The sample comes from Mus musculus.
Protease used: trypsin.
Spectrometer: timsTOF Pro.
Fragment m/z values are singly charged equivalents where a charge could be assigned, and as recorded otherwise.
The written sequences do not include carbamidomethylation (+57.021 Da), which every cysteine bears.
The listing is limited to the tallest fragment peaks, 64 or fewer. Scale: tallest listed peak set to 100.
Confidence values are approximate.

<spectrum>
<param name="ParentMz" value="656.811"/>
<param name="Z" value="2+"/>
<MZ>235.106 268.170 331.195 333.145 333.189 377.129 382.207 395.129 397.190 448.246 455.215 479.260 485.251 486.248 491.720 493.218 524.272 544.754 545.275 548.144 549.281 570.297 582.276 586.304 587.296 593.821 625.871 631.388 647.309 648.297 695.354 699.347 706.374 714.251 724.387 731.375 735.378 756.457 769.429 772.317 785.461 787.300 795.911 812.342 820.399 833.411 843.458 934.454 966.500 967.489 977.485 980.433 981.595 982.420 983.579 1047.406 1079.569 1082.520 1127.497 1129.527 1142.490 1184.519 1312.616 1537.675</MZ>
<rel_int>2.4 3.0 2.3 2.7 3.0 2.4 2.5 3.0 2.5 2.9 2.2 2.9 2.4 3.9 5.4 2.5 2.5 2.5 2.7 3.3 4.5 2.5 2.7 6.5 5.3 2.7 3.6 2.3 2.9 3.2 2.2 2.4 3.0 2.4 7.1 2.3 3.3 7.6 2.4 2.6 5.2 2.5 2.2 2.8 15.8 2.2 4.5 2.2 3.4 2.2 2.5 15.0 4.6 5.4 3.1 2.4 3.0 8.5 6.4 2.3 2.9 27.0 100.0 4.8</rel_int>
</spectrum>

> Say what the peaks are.
b3 (333.189), y3 (485.251), b4 (493.218), y4 (586.304), prec-NH3²⁺ (648.297), y6 (820.399), y7 (980.433), y8 (1127.497), y9 (1184.519), prec (1312.616)

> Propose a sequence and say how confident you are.
- KGFCSFTFYR 99%

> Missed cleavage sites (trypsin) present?
The chain stayed uncut after K1, which makes 1.